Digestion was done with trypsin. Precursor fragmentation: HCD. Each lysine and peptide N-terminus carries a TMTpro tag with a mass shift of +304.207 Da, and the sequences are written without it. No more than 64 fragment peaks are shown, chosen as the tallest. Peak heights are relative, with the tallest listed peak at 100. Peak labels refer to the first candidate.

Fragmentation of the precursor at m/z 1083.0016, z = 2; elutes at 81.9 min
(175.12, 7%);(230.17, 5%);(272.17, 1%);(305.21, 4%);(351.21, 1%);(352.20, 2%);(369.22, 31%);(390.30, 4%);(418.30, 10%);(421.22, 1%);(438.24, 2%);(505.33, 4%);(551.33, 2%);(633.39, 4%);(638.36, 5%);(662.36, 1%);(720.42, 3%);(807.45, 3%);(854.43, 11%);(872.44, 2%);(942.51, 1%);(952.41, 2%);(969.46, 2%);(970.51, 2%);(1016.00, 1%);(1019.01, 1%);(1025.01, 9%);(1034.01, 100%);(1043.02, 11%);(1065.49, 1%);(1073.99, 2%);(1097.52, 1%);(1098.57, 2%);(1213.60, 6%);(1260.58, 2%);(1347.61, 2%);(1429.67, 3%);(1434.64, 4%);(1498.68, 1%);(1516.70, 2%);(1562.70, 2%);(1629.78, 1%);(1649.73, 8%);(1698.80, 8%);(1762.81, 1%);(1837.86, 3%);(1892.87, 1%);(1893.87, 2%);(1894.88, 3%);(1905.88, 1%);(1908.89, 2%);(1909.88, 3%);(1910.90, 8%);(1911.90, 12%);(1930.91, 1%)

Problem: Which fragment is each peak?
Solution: 175.12 is y_1+, 272.17 is y_2+, 305.21 is whole tag, 351.21 is y_3-H2O+, 352.20 is y_3-NH3+, 369.22 is y_3+, 390.30 is a_1+, 418.30 is b_1+, 438.24 is y_4-H3PO4+, 505.33 is b_2+, 551.33 is y_5-H3PO4+, 633.39 is b_3+, 638.36 is y_6-H3PO4+, 720.42 is b_4+, 807.45 is b_5+, 854.43 is y_8-H3PO4+, 942.51 is a_6+, 952.41 is y_8+, 969.46 is y_9-H3PO4+, 970.51 is b_6+, 1034.01 is p-H3PO4++, 1073.99 is p-H2O++, 1097.52 is y_10-H3PO4+, 1098.57 is b_7+, 1213.60 is b_8+, 1260.58 is y_11-H3PO4+, 1347.61 is y_12-H3PO4+, 1429.67 is b_10+, 1434.64 is y_13-H3PO4+, 1498.68 is b_11-H2O+, 1516.70 is b_11+, 1562.70 is y_14-H3PO4+, 1629.78 is b_12+, 1649.73 is y_15-H3PO4+, 1698.80 is b_13-H3PO4+

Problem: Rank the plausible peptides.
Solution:
- LSQSSYQDSESLS(+79.97)PPR (confident)

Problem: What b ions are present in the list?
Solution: b1, b2, b3, b4, b5, b6, b7, b8, b10, b11 and b12.